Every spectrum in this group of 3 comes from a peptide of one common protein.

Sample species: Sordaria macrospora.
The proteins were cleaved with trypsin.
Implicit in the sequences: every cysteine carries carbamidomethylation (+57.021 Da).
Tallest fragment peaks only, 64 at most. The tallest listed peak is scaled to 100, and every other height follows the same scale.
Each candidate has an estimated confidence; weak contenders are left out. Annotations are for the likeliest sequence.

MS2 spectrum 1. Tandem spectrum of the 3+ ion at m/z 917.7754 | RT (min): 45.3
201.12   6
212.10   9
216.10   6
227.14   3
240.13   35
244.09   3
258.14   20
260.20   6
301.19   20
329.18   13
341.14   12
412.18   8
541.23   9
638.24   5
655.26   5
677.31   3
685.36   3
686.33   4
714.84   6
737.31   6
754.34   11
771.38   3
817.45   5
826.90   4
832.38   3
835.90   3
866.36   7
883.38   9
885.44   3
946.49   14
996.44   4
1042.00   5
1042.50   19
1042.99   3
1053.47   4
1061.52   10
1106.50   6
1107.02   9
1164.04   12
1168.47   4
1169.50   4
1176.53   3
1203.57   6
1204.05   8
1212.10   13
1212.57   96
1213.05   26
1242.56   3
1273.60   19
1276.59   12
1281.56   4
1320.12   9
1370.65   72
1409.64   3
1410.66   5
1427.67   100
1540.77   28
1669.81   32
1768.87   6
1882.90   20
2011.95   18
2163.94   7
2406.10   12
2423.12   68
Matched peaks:
201.12	b2
212.10	PN internal
216.10	SGA internal
240.13	b3-H2O
244.09	NE internal
258.14	b3
260.20	y2
301.19	a4
329.18	b4
341.14	PNE internal
412.18	APNE internal
541.23	PNEAE internal
655.26	PNEAEN internal
677.31	y12-NH3++
817.45	y7
826.90	y15-NH3++
946.49	y8
1042.00	y19++
1061.52	y9
1106.50	y20++
1176.53	y10
1203.57	y22-NH3++
1273.60	y11
1370.65	y12
1409.64	y13-H2O
1410.66	y13-NH3
1427.67	y13
1540.77	y14
1669.81	y15
1768.87	y16
1882.90	y17
2011.95	y18
2406.10	y22-NH3
2423.12	y22
Peptide: LSGAPNEAENVEIGPPDDESARNELK (prob. 99%)

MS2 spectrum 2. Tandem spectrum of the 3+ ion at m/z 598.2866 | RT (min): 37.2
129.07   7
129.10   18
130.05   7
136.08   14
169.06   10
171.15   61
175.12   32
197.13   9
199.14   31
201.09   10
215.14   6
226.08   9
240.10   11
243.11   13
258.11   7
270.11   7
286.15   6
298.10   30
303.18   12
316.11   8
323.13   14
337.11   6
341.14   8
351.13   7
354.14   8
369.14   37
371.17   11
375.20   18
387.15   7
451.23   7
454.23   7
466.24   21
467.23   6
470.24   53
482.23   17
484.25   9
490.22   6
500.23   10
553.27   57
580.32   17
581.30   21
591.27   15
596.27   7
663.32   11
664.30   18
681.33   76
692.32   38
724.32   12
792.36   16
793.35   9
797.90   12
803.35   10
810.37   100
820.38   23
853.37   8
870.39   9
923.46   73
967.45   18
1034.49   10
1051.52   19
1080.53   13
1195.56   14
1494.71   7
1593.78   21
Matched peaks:
136.08	imm(Y)
169.06	b2-H2O
175.12	y1
201.09	EA internal
240.10	EQ-H2O internal
243.11	NQ internal
258.11	EQ internal
286.15	y2-NH3
298.10	b3-H2O
303.18	y2
316.11	b3
369.14	b4-H2O
387.15	b4
466.24	y3
482.23	b5-H2O
484.25	LNQQ internal
500.23	b5
553.27	y4
596.27	b6-H2O
663.32	y5-H2O
664.30	y5-NH3
681.33	y5
724.32	b7-H2O
792.36	y6-H2O
793.35	y6-NH3
810.37	y6
853.37	b8-NH3
870.39	b8
923.46	y7
1034.49	y8-NH3
1051.52	y8
Peptide: EGEALNQQLEQSYQR (prob. 99%)
Looks chimeric with: VVVGNKDLFQTTDAER (3+, m/z 597.98): b2 199.14, y3 375.20, y4 490.22, y5 591.27, y6 692.32, y7 820.38, y8 967.45, y9 1080.53, y10 1195.56, y13 1494.71, y14 1593.78

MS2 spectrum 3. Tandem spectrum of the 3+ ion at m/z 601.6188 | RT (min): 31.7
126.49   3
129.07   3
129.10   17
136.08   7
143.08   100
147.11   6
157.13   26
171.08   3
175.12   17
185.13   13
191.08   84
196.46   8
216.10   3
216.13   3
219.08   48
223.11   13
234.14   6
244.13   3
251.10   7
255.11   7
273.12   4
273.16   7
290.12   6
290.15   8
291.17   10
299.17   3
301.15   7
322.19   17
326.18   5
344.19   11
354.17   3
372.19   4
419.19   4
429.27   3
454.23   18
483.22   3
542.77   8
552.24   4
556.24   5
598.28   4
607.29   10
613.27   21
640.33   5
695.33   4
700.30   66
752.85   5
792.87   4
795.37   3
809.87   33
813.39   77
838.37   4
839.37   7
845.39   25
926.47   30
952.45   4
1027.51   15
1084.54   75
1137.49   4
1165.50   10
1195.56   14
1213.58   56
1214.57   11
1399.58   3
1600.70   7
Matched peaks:
129.07	AG internal
175.12	y1
191.08	a2
216.10	AGS internal
219.08	b2
244.13	SGV internal
273.12	y2-NH3
290.12	b3
290.15	y2
301.15	GSGV internal
419.19	y3
542.77	y10++
556.24	y4
598.28	y11-H2O++
607.29	y11++
613.27	y5
700.30	y6
795.37	y7-H2O
813.39	y7
926.47	y8
1027.51	y9
1084.54	y10
1195.56	y11-H2O
1213.58	y11
Peptide: SMAGSGVEGTIISGHEDR (prob. 99%)

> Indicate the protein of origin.
PRO11 (pro11, A0A8S8ZGG8).

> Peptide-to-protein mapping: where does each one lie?
LSGAPNEAENVEIGPPDDESARNELK (139-164), EGEALNQQLEQSYQR (201-215), SMAGSGVEGTIISGHEDR (733-750).

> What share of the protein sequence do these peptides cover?
The coverage comes to 59 of 845 residues, or 7%.